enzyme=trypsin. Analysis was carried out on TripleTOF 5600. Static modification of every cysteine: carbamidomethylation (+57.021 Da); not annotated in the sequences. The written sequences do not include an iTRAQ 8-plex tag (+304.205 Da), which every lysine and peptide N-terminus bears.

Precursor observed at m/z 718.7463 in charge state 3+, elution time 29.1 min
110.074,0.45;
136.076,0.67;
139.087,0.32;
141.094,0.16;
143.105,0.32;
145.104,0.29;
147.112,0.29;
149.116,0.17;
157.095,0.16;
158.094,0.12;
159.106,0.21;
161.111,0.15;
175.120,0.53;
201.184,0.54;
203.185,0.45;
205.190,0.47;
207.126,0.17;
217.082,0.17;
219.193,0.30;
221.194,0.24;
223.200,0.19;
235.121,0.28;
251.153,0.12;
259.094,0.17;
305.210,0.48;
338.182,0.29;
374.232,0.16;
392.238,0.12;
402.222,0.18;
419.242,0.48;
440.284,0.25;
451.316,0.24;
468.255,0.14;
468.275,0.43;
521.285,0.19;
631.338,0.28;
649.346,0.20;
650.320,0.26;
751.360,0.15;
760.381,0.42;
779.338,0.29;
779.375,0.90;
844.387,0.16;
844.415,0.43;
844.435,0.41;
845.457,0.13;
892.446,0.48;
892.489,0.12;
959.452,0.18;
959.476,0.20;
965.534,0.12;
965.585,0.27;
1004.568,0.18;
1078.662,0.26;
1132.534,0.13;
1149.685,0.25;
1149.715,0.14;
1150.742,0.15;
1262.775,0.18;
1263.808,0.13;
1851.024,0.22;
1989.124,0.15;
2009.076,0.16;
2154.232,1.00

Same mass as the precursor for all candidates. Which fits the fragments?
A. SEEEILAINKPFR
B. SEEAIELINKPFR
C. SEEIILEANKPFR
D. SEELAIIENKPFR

A, i.e. SEEEILAINKPFR. The counts of b and y ions that match are 11 for A, 7 for B, 6 for C and 6 for D.

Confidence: firm, 99%
Peak labels:
158.094,y1-NH3
175.120,y1
305.210,whole tag
392.238,b1
419.242,y3
521.285,b2
650.320,b3
779.375,b4
892.446,b5
965.585,y5
1078.662,y6
1149.715,y7
1262.775,y8
2154.232,precursor